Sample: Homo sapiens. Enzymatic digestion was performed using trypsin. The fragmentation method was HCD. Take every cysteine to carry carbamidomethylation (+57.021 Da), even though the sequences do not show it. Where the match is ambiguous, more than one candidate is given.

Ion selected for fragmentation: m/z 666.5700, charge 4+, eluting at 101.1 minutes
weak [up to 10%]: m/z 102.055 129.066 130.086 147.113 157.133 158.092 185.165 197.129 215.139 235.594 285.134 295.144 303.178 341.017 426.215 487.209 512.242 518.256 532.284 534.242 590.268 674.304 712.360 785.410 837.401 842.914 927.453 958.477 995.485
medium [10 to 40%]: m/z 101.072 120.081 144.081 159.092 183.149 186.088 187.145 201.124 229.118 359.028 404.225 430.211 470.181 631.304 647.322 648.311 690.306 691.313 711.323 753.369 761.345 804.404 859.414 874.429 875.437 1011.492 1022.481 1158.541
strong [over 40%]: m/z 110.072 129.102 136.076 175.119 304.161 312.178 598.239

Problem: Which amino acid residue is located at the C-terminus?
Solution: Arginine (R).

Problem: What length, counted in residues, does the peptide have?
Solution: 23 residues long.

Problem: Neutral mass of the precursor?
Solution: Subtract 1.00728 from the m/z and multiply the result by 4: 2662.251 Da.

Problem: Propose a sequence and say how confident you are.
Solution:
1. HM[+15.9949]GQQLVGQYPIHFHLAGDVDER	probable, 90%

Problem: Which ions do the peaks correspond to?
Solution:
  101.072 immonium Q
  102.055 immonium E
  110.072 immonium H
  120.081 immonium F
  129.066 int(AG)
  136.076 immonium Y
  158.092 y1-NH3
  175.119 y1
  186.088 int(GQ)
  235.594 b4 2+
  285.134 int(HF)
  304.161 y2
  470.181 b4
  518.256 y4
  534.242 b5-CH4SO
  598.239 b5
  647.322 b6-CH4SO
  648.311 y11 2+
  690.306 y6
  711.323 b6
  753.369 b13 2+
  761.345 y7
  874.429 y8
  927.453 y16 2+
  995.485 b9
  1011.492 y9
  1158.541 b10

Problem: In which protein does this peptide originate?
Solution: Cell migration-inducing and hyaluronan-binding protein (CEMIP, Q8WUJ3), residues 546 to 568.

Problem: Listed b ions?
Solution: b4, b5, b6, b9, b10 and b13.

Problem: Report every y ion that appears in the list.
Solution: y1, y2, y4, y6, y7, y8, y9, y11 and y16.

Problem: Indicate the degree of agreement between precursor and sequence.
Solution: Calculated m/z 666.5750 implies an error of -7.6 ppm.